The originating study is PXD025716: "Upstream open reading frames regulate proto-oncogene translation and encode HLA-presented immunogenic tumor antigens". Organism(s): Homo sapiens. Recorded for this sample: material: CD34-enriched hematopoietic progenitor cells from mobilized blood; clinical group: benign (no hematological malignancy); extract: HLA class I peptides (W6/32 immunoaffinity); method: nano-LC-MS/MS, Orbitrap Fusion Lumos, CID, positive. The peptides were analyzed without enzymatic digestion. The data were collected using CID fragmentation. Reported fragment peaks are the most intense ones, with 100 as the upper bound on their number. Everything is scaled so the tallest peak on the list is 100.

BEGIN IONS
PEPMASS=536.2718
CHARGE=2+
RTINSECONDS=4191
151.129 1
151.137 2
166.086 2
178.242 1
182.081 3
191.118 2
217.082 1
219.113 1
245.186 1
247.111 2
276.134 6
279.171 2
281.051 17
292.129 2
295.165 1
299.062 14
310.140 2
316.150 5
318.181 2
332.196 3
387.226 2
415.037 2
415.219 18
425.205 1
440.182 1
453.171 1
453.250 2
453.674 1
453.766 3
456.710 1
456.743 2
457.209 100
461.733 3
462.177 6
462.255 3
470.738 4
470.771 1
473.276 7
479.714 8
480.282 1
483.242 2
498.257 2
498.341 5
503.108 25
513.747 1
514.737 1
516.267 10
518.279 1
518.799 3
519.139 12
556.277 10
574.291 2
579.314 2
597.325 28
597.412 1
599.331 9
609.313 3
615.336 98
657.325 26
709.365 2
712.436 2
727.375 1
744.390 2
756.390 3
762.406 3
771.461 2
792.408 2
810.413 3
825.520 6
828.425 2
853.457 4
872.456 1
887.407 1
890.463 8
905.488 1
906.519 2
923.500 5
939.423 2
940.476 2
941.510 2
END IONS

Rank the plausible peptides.
SEVVTVFQY [very strong]

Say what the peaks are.
m/z 182.081: y(1)
m/z 310.140: y(2)
m/z 457.209: y(3)
m/z 556.277: y(4)
m/z 657.325: y(5)
m/z 756.390: y(6)
m/z 217.082: b(2)
m/z 316.150: b(3)
m/z 415.219: b(4)
m/z 516.267: b(5)
m/z 615.336: b(6)
m/z 762.406: b(7)
m/z 890.463: b(8)
m/z 292.129: y(2)-H2O
m/z 440.182: y(3)-NH3
m/z 498.257: b(5)-H2O
m/z 597.325: b(6)-H2O
m/z 744.390: b(7)-H2O
m/z 872.456: b(8)-H2O
m/z 387.226: a(4)
m/z 276.134: FQ internal